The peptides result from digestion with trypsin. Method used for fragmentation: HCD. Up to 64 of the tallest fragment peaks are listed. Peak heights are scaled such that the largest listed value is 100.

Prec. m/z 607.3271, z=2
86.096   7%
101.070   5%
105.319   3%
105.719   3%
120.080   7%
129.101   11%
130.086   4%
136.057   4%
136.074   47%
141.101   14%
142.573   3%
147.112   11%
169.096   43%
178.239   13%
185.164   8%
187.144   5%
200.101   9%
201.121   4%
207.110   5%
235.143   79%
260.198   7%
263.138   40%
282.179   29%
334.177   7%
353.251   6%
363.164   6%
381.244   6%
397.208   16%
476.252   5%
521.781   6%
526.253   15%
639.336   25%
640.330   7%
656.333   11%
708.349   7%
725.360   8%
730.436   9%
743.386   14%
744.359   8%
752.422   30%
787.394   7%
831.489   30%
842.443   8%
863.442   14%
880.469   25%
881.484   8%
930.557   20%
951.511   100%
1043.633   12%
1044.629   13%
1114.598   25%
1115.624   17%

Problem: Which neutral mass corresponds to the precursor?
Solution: 1212.640 Da; that is (m/z − 1.00728) times 2.

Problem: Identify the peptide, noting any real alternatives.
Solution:
- VYAQLLESYK 0.99

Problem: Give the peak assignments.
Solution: 147.112 y1, 397.208 y3, 526.253 y4, 639.336 y5, 752.422 y6, 880.469 y7, 951.511 y8, 476.252 y8++, 1114.598 y9, 263.138 b2, 334.177 b3, 129.101 y1-H2O, 130.086 y1-NH3, 863.442 y7-NH3, 235.143 a2, 200.101 int AQ, 363.164 int YAQ, 86.096 immonium L/I, 101.070 immonium Q, 136.074 immonium Y

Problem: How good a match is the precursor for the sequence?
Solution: Calculation gives m/z 607.3268, hence an error of +0.5 ppm.

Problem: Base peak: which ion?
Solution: The peak at m/z 951.511 is assigned to y8, which represents the last 8 residues (AQLLESYK), charge 1+.

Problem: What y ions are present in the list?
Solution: y1, y3, y4, y5, y6, y7, y8 and y9.

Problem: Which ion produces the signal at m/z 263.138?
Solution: Peak at m/z 263.138, assigned b2: the first 2 residues (VY), charge 1+.